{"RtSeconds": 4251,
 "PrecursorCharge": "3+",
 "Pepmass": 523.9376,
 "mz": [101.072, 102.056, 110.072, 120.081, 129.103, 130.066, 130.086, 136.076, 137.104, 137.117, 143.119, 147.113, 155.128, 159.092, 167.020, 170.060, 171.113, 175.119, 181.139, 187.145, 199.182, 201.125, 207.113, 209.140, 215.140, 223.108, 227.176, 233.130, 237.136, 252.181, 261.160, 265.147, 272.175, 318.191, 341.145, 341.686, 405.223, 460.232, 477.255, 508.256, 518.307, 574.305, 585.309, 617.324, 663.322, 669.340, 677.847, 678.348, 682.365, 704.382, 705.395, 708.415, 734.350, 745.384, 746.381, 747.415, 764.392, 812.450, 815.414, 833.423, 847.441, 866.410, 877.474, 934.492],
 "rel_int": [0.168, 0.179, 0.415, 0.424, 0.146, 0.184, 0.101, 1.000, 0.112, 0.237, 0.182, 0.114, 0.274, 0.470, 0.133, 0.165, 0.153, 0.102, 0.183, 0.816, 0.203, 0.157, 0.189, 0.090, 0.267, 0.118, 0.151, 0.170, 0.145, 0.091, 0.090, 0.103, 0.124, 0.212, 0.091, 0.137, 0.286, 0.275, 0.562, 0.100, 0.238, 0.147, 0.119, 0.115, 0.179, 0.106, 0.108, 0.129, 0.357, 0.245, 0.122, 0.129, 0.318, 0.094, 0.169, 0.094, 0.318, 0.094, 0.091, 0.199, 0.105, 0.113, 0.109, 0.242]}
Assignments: y1 at 155.128, y2 at 318.191, y3 at 405.223, y4 at 518.307, y5 at 704.382, y6 at 833.423, b4 at 477.255, b5 at 574.305, b7 at 866.410, y1-H2O at 137.117, y6-H2O at 815.414, b4-NH3 at 460.232, int PDQ at 341.145, immonium Q at 101.072, immonium E at 102.056, immonium Y at 136.076, immonium W at 159.092
Top candidate: K(+8.01)PDQPYEWLSYK(+8.01), confident
Molecular formula: C62[13C]12H104N12[15N]4O21
Monoisotopic mass: 1568.7846 Da
Mass error: +4.1 ppm
Cleavages seen: 8 of 11
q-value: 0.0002
Source protein: Long-chain-fatty-acid--CoA ligase 1 (ACSL1, P33121)
Neutral mass: 1568.791 Da

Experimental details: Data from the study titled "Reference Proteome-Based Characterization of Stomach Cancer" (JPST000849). The sample is from Homo sapiens. Sample details: strain: SNU-16; material: cells; health: stomach cancer; fraction: fraction 6. Peptides were generated by digestion with trypsin. For these measurements the instrument was Q Exactive and fragmentation was done by HCD.